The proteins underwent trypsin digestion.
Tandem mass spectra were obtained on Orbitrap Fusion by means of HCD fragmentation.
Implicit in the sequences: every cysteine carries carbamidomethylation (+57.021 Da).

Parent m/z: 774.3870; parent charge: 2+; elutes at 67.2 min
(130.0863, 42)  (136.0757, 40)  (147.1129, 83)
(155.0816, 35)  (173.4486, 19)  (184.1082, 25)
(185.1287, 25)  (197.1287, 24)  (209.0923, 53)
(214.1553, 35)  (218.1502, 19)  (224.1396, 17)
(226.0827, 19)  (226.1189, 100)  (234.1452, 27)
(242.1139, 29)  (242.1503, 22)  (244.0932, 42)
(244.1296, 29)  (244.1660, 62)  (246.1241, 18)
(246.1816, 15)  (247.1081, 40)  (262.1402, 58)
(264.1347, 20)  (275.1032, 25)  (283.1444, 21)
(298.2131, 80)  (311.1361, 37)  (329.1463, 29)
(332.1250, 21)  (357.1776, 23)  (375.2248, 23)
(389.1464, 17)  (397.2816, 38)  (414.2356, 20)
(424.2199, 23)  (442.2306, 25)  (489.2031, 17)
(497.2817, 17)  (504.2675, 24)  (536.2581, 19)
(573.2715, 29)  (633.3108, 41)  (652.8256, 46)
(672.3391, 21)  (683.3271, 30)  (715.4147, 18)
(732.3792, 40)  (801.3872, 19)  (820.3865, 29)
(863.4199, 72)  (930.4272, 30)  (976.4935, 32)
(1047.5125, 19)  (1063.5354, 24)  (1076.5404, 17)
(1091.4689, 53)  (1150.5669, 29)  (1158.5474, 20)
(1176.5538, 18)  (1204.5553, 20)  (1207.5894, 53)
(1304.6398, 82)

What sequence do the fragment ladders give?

The precursor ion (m/z 774.3870, charge 2+) has a neutral mass of 1546.759 Da.

y ladder (C-terminus first), start = water + proton (19.018):
y1 147.1129: +128.0951 = K
y2 262.1402: +115.0273 = D
y3 375.2248: +113.0846 = L/I
y4 504.2675: +129.0427 = E
y5 633.3108: +129.0433 = E
y6 732.3792: +99.0684 = V
y7 863.4199: +131.0407 = M
y9 1063.5354: +200.1155 = maybe L/I + S, or T + V; order not shown
y10 1150.5669: +87.0315 = S
y11 1207.5894: +57.0225 = G
y12 1304.6398: +97.0504 = P
What is left from the last y ion to MH+: 243.13 = maybe D + K, or R + S; order not shown

The steps fix {243.13}PGS{200.1155}MVEELDK, where a mass stands for residues that they leave open. I and L are not distinguished.

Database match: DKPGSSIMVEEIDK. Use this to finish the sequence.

DK weighs 243.122, for the gap of 243.13.
SI weighs 200.116, for the gap of 200.1155.
Whole peptide: calculated 1546.755 Da, measured 1546.759.

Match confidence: 99%
Peaks accounted for: 130.0863 y1-17 | 147.1129 y1 | 226.1189 b2-18 | 242.1139 internal PGS | 244.1296 b2 | 262.1402 y2 | 329.1463 internal PGSS | 375.2248 y3 | 442.2306 internal PGSSI | 489.2031 internal MVEE | 504.2675 y4 | 573.2715 internal PGSSIM | 633.3108 y5 | 652.8256 y12(2+) | 732.3792 y6 | 863.4199 y7 | 1063.5354 y9 | 1150.5669 y10 | 1207.5894 y11 | 1304.6398 y12